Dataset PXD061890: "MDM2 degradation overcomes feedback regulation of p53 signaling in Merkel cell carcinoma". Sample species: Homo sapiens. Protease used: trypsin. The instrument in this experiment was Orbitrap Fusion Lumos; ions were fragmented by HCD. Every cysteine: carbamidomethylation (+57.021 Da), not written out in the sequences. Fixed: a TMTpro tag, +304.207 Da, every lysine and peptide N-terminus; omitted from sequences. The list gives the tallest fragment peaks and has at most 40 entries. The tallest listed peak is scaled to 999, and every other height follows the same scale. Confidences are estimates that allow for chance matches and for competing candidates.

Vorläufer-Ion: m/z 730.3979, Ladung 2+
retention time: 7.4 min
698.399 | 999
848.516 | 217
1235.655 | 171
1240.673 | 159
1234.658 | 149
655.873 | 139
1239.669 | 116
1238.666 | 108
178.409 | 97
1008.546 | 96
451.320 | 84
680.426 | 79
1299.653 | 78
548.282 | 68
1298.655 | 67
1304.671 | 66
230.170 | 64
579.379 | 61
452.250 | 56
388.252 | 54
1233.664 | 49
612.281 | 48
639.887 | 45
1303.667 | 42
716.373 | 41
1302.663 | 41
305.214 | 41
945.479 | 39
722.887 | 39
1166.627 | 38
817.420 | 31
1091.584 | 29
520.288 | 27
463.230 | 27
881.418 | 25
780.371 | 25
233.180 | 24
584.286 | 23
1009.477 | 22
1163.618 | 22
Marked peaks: 305.21: intact tag, 451.32: y1, 452.25: b1, 548.28: b2-CH4SO, 579.38: y2, 584.29: a2, 612.28: b2, 680.43: y3, 698.40: prec-CH4SO++, 716.37: b4-CH4SO, 780.37: b4, 817.42: b5-CH4SO, 848.52: y5, 881.42: b5, 945.48: b6-CH4SO, 1008.55: y6, 1009.48: b6
Leading candidate: M(+15.99)CPATQK, probability 99%
Mods: oxidation on M1; Chemical formula: C49[13C]14H108N12[15N]4O18S2; Mass error: -0.5 ppm; Explained intensity: 54%; Bonds covered: 5 of 6; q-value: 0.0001; Measured neutral mass: 1458.781 Da; Order not shown by the fragments: P3-A4